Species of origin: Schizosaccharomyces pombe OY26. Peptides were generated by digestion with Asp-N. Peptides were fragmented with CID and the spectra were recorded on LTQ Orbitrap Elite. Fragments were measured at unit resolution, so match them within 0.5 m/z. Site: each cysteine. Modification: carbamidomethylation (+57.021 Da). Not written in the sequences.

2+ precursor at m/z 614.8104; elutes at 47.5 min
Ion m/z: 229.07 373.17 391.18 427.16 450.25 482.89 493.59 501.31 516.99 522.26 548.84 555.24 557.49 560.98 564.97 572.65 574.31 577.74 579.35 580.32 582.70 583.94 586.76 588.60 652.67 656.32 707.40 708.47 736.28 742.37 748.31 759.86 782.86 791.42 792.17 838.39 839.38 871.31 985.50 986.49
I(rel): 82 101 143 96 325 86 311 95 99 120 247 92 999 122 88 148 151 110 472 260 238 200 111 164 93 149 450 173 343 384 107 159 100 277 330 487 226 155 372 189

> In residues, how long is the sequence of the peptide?
10 residues long.

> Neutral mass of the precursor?
That works out to 1227.606 Da: (m/z − 1.00728) × 2.

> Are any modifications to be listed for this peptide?
None.

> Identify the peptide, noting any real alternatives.
DKFMKEAGFR
Estimated confidence: 99%

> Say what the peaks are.
557.49: y9(2+)
838.39: y7
579.35: y5
707.40: y6
985.50: y8
450.25: y4
493.59: y8(2+)
839.38: y7 13C
986.49: y8 13C
708.47: y6 13C
391.18: b3
522.26: b4
373.17: b3-H2O

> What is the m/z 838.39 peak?
The peak at m/z 838.39 is y7: the last 7 residues (MKEAGFR), charge 1+.

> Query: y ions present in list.
y4, y5, y6, y7, y8 and y9.